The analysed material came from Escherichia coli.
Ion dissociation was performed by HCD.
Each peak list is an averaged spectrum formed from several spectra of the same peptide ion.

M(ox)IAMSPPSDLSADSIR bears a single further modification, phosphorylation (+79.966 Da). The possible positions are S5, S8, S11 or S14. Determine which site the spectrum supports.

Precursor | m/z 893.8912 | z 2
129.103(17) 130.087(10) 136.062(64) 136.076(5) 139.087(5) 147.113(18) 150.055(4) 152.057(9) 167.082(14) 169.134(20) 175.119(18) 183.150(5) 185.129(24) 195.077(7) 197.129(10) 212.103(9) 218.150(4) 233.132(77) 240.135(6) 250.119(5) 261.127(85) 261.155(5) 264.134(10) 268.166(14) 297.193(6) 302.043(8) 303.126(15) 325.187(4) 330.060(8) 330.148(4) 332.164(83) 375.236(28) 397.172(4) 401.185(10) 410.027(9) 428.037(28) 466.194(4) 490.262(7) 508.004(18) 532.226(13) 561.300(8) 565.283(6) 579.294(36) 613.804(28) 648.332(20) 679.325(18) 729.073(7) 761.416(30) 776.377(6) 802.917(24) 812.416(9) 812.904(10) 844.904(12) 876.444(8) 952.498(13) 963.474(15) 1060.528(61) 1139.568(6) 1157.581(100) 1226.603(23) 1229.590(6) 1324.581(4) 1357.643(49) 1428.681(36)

Agreement with y11++ at 579.294, y10 at 1060.528 and y11 at 1157.581 is found for S5 but not for S8. y11++ at 579.294, y10 at 1060.528 and y11 at 1157.581: consistent with S5, not with S11. Compatible with y11++ at 579.294, y10 at 1060.528 and y11 at 1157.581: S5. Not compatible: S14. The modification is placed on S5, which gives M(ox)IAMS(ph)PPSDLSADSIR.

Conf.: 99%
What each peak is: y11 (1157.581), b2 (261.127), b3 (332.164), a2 (233.132), y10 (1060.528), y13-H3PO4 (1357.643), y14-H3PO4 (1428.681), y11++ (579.294), y7 (761.416), y3 (375.236), y12-H3PO4++ (613.804), int. IA (185.129), y12-H3PO4 (1226.603), y6 (648.332), y13-H3PO4++ (679.325), y1 (175.119), y9 (963.474), b3-CH4SO (268.166), b5-H3PO4 (532.226), precursor-H3PO4++ (844.904), b2-CH4SO (197.129), y5 (561.300), y8 (876.444), y4 (490.262), y11-H2O (1139.568), y12 (1324.581), int. PPSD (397.172)